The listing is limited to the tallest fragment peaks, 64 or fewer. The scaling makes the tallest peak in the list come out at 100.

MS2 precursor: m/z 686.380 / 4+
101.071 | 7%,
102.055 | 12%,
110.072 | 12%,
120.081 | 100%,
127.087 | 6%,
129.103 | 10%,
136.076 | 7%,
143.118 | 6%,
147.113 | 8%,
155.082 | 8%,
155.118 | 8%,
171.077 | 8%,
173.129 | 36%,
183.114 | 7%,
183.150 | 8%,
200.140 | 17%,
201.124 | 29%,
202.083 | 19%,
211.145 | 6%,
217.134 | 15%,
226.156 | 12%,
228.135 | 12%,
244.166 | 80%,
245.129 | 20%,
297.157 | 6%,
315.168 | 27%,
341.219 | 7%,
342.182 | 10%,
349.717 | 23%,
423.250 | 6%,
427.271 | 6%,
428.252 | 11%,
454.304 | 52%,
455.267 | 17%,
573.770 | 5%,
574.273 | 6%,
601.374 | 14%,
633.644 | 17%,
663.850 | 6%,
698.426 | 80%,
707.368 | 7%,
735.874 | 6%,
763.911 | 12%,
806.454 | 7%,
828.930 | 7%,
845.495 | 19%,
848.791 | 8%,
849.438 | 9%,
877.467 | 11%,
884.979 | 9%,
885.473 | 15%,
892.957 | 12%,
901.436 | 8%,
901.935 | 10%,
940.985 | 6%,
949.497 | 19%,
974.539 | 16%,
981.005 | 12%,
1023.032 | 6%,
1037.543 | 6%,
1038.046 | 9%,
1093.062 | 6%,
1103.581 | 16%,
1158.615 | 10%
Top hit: LSNLLQLHLQHN[Deamidated]NLEEFPFPLPK
Reliability: 0.30
Other contenders: LSNLLQLHLQHNN[Deamidated]LEEFPFPLPK, 0.30; LSNLLQLHLQ[Deamidated]HNNLEEFPFPLPK, 0.25
From protein: Osteomodulin (OMD, A0A8C8XXP0)
Residues: 140-162
Observed mass: 2741.491 Da
Fragment ions for the leading candidate:
101.071  imm. Q
102.055  imm. E
110.072  imm. H
120.081  imm. F
129.103  y1-H2O
147.113  y1
173.129  a2
183.114  b2-H2O
183.150  int. PL-CO
200.140  int. NL-CO
201.124  b2
202.083  int. SN
211.145  int. PL
217.134  int. FP-CO
226.156  y2-H2O
228.135  int. NL
244.166  y2
245.129  int. FP
297.157  b3-H2O
315.168  b3
341.219  int. NLL
342.182  int. PFP
349.717  y6^2
423.250  y7^2
428.252  b4
454.304  y4
455.267  int. PFPL
601.374  y5
698.426  y6
763.911  b13^2
845.495  y7
884.979  b15^2
885.473  b15^2+i
940.985  b16-NH3^2
949.497  b16^2
974.539  y8
981.005  y16^2
1023.032  b17^2
1037.543  y17^2
1038.046  y17^2+i
1093.062  y18-NH3^2
1103.581  y9

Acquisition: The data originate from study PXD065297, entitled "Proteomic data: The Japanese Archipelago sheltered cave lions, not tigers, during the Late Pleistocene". Large felid subfossils from the Japanese Archipelago, long assumed to be tigers, were examined by ancient DNA, palaeoproteomics and radiocarbon dating to resolve their identity. Palaeoproteomics checked ancient bone peptides for lion- or tiger-diagnostic variants, using reference proteomes generated from bones of a modern museum lion and tiger; these runs are the modern reference specimens. The enzyme used for digestion was trypsin. Instrument: Orbitrap Exploris 480; fragmentation: HCD.